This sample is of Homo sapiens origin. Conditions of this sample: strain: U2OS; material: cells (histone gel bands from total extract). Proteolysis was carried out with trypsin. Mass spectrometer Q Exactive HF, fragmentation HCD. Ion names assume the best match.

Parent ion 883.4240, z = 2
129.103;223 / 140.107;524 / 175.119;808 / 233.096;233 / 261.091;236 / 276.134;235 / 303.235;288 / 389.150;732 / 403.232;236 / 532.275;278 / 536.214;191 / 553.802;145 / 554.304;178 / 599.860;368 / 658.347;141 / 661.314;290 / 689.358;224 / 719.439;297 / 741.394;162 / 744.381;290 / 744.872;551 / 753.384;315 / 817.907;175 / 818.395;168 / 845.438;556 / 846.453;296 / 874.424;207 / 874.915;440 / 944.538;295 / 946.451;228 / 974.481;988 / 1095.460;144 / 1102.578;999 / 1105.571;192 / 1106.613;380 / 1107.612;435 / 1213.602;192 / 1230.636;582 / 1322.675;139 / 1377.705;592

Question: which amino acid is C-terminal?
R (arginine).

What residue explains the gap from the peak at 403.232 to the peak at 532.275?
A residue mass of 129.043, that of glutamate (E), matches the observed gap of 129.043.

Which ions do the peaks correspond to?
175.119 [y(1)]; 403.232 [y(3)]; 532.275 [y(4)]; 661.314 [y(5)]; 845.438 [y(6)]; 974.481 [y(7)]; 1102.578 [y(8)]; 1230.636 [y(9)]; 1377.705 [y(10)]; 689.358 [y(10)++]; 753.384 [y(11)++]; 817.907 [y(12)++]; 261.091 [b(2)]; 389.150 [b(3)]; 536.214 [b(4)]; 1213.602 [y(9)-NH3]; 744.381 [y(11)-H2O++]; 744.872 [y(11)-NH3++]; 233.096 [a(2)]; 874.424 [p-H2O++]; 874.915 [p-NH3++]; 276.134 [QF internal]

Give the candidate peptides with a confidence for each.
#1 MEQFQKEK[+56.0262]EELDR 90%

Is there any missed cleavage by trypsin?
1 altogether: after K6.

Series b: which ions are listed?
b2, b3 and b4.